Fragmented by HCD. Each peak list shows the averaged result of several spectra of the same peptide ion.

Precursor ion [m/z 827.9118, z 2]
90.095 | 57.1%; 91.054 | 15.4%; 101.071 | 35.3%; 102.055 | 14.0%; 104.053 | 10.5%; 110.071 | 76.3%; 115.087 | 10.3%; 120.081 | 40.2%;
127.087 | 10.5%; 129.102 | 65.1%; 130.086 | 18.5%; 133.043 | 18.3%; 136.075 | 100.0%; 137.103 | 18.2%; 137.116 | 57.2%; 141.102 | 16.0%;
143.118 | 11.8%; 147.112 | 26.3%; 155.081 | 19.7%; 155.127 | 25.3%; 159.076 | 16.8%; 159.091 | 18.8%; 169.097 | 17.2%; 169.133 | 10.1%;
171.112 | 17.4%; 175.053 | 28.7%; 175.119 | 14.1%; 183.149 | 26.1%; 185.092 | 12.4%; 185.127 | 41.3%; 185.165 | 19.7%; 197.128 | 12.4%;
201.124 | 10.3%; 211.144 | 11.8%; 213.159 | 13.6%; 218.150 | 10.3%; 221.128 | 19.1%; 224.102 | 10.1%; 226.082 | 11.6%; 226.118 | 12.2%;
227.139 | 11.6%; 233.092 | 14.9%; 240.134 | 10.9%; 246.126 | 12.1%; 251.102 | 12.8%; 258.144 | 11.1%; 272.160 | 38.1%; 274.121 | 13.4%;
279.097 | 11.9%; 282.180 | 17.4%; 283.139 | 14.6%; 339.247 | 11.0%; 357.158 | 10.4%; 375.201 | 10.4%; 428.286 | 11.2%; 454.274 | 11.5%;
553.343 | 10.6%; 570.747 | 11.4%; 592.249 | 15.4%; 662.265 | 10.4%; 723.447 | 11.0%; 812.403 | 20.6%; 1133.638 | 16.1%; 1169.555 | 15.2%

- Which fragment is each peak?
  101.07 imm. Q | 136.08 imm. Y | 137.12 y1-H2O+ | 155.13 y1+ | 251.10 a2+ | 279.10 b2+ | 339.25 y3+ | 454.27 y4+ | 553.34 y5+ | 723.45 y7+ | 1133.64 y11+

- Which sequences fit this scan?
  YDQDPANQGIVDALK[+8.0142]
Posterior probability: 99%
Could also be: none

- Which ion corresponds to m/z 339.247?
  m/z 339.247 is y3+: the last 3 residues (ALK), charge 1+.